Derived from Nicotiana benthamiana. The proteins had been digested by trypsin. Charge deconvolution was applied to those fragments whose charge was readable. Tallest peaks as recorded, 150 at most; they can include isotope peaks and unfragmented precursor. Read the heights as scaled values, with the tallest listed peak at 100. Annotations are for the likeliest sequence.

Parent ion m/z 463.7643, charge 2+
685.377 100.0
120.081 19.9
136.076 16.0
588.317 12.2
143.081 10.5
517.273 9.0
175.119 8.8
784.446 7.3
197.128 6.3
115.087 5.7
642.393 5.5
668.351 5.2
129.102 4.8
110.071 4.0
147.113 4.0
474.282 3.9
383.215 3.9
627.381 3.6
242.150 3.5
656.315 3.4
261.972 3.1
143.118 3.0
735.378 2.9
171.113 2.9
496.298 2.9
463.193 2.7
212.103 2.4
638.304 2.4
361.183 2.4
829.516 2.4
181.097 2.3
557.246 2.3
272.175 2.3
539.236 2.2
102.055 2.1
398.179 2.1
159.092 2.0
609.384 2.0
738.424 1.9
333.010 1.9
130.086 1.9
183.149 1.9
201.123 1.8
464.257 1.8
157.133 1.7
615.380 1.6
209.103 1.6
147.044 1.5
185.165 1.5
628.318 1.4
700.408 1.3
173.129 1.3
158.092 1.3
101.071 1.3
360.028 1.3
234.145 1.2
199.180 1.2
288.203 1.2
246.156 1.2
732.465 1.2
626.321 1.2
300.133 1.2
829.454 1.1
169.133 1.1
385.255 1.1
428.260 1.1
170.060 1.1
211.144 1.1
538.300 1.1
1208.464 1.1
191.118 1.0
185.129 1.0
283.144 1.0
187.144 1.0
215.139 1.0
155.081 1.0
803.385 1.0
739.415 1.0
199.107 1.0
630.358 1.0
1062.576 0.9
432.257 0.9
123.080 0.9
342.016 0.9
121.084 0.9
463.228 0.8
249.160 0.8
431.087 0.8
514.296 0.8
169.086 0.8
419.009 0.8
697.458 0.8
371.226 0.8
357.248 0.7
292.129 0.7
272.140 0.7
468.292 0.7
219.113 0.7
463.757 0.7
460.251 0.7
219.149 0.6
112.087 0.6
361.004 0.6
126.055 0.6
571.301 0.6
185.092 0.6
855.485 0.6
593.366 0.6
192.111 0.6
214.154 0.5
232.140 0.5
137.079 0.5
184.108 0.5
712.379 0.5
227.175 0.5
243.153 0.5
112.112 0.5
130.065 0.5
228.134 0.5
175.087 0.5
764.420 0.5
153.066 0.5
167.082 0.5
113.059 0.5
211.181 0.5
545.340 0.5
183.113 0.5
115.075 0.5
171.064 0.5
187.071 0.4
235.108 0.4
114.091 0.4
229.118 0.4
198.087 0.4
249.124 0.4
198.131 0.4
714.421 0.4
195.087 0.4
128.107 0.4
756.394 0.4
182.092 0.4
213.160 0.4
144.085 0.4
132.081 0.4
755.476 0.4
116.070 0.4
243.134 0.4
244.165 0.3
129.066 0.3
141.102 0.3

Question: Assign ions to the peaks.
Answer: 175.119 = y1 +R, 288.203 = y2 +L, 474.282 = y3 +W, 685.377 = y5 +PN, 784.446 = y6 +V, 855.485 = y7 +A, 143.081 = b2 +AA, 242.150 = b3 +V, 158.092 = y1-NH3, 571.301 = y4-NH3, 668.351 = y5-NH3, 735.378 = b7-NH3, 115.087 = a2, 214.154 = a3, 143.118 = internal AV-CO, 169.133 = internal VP-CO, 171.113 = internal AV, 184.108 = internal PN-CO, 197.128 = internal VP, 212.103 = internal PN, 398.179 = internal PNW, 112.087 = imm R-NH3, 159.092 = imm W, 144.085 = b2 M+1, 198.131 = internal VP M+1, 243.153 = b3 M+1

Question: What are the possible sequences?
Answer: AAVPNWLR - 99%

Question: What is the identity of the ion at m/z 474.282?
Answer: The m/z 474.282 peak is y3, meaning the last 3 residues (WLR), charge 1+.